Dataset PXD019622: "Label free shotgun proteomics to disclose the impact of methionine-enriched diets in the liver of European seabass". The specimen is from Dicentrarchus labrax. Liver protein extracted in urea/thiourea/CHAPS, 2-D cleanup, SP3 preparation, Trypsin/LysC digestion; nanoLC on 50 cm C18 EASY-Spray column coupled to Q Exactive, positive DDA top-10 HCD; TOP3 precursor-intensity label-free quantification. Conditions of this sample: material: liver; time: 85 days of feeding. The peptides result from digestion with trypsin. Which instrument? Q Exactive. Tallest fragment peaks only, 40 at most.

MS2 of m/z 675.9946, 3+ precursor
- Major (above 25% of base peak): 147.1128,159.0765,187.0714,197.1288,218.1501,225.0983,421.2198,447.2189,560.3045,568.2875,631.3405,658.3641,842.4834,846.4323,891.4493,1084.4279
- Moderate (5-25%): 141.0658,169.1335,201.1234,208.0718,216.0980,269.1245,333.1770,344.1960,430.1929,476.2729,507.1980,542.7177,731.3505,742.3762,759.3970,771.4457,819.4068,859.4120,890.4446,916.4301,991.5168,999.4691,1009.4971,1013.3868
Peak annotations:
y1	147.1128
y2	218.1501
y3	333.1770
y4	447.2189
y5	560.3045
y6	631.3405
y7	759.3970
y8	846.4323
y9	1009.4971
b2	225.0983
b4	421.2198
b5	568.2875
b6	731.3505
b7	859.4120
b8	916.4301
y2-NH3	201.1234
y4-NH3	430.1929
y7-NH3	742.3762
b9-H2O	999.4691
internal GT-H2O	141.0658
internal GT	159.0765
internal PV-CO	169.1335
internal DA	187.0714
internal PV	197.1288
internal SQ	216.0980
internal PVF	344.1960
ID: SHPVFYQGTYSQALNDAK - confident
Mods: none; Chemical formula: C91H132N24O29; Bonds covered: 15 of 17; Protein match: FAS-associated factor 2 (faf2, A0A8C4HVV3); Position in protein: 150-167; Species: Dicentrarchus labrax; Measured neutral mass: 2024.962 Da; Order not shown by the fragments: S1-H2, P3-V4